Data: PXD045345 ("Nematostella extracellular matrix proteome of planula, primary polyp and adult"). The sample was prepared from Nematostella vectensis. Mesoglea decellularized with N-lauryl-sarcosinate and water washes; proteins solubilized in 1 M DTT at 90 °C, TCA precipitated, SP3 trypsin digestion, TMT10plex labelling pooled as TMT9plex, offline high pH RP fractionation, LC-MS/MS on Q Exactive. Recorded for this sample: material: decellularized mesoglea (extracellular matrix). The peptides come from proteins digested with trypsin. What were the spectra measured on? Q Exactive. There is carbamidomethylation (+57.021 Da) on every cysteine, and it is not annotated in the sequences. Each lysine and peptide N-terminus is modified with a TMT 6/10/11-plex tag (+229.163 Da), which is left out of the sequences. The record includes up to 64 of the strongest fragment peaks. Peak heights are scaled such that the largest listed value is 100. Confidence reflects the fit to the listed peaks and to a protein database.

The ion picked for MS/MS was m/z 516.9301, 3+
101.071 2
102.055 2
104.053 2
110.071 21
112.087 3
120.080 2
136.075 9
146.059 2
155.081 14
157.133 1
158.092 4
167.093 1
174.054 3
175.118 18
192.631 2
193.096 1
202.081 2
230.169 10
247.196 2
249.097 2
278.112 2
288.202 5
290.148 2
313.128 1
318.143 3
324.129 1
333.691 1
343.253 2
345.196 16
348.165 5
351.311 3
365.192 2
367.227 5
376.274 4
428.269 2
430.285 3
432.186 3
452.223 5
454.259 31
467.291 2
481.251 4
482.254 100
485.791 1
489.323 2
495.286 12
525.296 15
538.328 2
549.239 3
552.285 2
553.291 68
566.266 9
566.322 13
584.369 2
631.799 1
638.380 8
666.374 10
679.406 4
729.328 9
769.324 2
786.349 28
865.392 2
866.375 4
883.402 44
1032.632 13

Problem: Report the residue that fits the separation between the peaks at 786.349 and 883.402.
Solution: The gap equals 97.053 and corresponds to proline (P), which has a residue mass of 97.053.

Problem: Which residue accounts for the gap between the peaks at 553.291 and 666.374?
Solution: The gap equals 113.083 and corresponds to leucine or isoleucine (L/I), which has a residue mass of 113.084.

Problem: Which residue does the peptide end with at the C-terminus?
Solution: R, that is, arginine.

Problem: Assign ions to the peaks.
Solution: 175.118 [y1], 365.192 [y2], 452.223 [y3], 566.266 [y4], 729.328 [y5], 786.349 [y6], 883.402 [y7], 345.196 [b1], 482.254 [b2], 553.291 [b3], 666.374 [b4], 333.691 [b4++], 158.092 [y1-NH3], 348.165 [y2-NH3], 549.239 [y4-NH3], 769.324 [y6-NH3], 865.392 [y7-H2O], 866.375 [y7-NH3], 454.259 [a2], 525.296 [a3], 638.380 [a4], 155.081 [internal PG], 202.081 [internal NS], 278.112 [internal YN], 318.143 [internal PGY], 432.186 [internal PGYN], 110.071 [immonium H], 112.087 [immonium R-NH3], 136.075 [immonium Y], 230.169 [intact tag]

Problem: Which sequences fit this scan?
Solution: DHALPGYNSW(+3.99)R, probability 90%

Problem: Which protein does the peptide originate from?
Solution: Cell adhesion molecule-related/down-regulated by oncogenes (V9GVF2), residues 1178 to 1188 (other genes whose proteins hold it: 1).

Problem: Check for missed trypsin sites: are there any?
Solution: No, none.